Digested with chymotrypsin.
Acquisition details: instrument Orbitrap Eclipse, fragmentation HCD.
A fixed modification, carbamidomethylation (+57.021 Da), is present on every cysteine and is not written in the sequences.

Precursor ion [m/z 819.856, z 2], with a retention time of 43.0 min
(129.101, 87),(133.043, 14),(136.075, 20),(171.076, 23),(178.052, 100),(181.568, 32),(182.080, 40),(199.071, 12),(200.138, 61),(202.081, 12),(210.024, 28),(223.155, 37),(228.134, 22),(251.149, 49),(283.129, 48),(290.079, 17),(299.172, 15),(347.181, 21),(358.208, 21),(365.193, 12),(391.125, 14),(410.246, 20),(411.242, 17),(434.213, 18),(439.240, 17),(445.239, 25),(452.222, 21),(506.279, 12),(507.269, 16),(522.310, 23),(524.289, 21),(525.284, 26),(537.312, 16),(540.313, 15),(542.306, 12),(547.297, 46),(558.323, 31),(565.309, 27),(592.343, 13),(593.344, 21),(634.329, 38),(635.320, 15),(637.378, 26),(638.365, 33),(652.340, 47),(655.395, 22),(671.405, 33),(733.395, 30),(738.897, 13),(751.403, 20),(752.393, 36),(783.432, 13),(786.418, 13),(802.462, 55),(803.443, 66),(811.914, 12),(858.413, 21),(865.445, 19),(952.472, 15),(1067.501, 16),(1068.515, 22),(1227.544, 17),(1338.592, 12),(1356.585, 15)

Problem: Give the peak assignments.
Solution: 251.149 b2, 283.129 y2, 652.340 b6, 547.297 b5-H2O, 182.080 y1, 634.329 b6-H2O, 223.155 a2, 733.395 b7-H2O, 565.309 b5, 347.181 b3-H2O, 452.222 b4, 751.403 b7, 136.075 immonium Y, 865.445 b8, 434.213 b4-H2O, 1227.544 b11, 1067.501 b10, 537.312 a5, 952.472 b9, 635.320 b6-NH3, 1356.585 b12, 133.043 immonium C(cam), 391.125 internal CET, 365.193 b3, 1338.592 b12-H2O

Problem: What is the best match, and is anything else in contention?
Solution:
1. HINSISVNSDCETY, high, 99%

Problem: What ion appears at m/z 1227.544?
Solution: m/z 1227.544 represents b11, namely the first 11 residues (HINSISVNSDC), charge 1+.